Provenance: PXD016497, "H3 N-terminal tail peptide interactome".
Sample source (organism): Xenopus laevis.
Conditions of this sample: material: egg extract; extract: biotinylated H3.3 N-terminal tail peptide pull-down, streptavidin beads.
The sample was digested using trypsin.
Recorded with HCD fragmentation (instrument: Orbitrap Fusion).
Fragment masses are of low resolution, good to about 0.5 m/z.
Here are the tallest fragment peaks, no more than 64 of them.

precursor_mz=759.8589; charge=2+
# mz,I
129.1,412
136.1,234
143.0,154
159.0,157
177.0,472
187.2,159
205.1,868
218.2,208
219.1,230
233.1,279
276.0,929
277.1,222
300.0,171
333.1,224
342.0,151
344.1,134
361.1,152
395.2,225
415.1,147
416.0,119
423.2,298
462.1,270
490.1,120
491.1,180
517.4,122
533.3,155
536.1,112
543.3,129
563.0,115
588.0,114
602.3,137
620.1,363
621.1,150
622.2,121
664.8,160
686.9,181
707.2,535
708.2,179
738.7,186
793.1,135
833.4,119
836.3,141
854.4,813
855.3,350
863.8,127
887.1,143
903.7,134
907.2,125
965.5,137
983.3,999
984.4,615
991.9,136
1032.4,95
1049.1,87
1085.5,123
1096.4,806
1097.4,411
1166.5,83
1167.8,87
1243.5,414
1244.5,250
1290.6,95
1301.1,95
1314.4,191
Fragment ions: y1-H2O (129.1), a2 (177.0), b2-H2O (187.2), b2 (205.1), y2 (218.2), b3 (276.0), y3 (333.1), a4 (395.2), b4 (423.2), y4 (462.1), y5 (533.3), b5 (536.1), y6-H2O (602.3), y6 (620.1), y6 isotope (621.1), y7 (707.2), y7 isotope (708.2), y8-H2O (836.3), y8 (854.4), y8 isotope (855.3), y9 (983.3), y9 isotope (984.4), y10 (1096.4), y10 isotope (1097.4), y11 (1243.5), y11 isotope (1244.5), y12 (1314.4)
Proposed sequence: GFAFIEFSSAEDAK 0.99
Elemental formula: C70H99N15O23; Error: -0.4 ppm; Bond coverage: 11 of 13; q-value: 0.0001; Order taken from the database: G1-F2, A13-K14